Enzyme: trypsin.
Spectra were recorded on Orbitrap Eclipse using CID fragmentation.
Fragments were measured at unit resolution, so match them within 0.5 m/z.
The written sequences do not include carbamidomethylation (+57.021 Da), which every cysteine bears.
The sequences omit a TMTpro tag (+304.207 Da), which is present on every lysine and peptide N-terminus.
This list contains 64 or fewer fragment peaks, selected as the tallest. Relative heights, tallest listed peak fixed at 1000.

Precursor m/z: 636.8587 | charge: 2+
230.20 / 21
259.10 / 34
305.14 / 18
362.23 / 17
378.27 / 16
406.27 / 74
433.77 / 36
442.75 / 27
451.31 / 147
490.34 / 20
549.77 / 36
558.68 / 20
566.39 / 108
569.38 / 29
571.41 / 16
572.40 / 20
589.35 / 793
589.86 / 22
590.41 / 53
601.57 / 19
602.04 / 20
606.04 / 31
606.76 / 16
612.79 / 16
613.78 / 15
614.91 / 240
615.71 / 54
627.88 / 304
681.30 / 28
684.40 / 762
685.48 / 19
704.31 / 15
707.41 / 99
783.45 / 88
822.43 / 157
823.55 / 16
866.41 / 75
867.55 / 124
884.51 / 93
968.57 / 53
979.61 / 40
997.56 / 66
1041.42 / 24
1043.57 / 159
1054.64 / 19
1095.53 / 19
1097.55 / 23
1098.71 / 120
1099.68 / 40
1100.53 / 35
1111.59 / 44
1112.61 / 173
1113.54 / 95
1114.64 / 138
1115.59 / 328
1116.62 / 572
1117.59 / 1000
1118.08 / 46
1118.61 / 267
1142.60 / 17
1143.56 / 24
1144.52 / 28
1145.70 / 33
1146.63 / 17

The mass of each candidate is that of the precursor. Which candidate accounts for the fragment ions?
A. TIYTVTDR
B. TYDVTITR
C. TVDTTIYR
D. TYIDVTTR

Choice B (TYDVTITR). Totals of matched b and y ions: 6 for A, 12 for B, 6 for C and 7 for D.

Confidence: firm
Explained peaks:
y2-NH3 259.10
a1 378.27
b1 406.27
y4 490.34
b2 569.38
y5-H2O 571.41
y5-NH3 572.40
y5 589.35
precursor-H2O²⁺ 627.88
b3 684.40
b3 iso1 685.48
b4 783.45
b5-H2O 866.41
y7 867.55
b5 884.51
b6-H2O 979.61
b6 997.56
b7 1098.71
b7 iso1 1099.68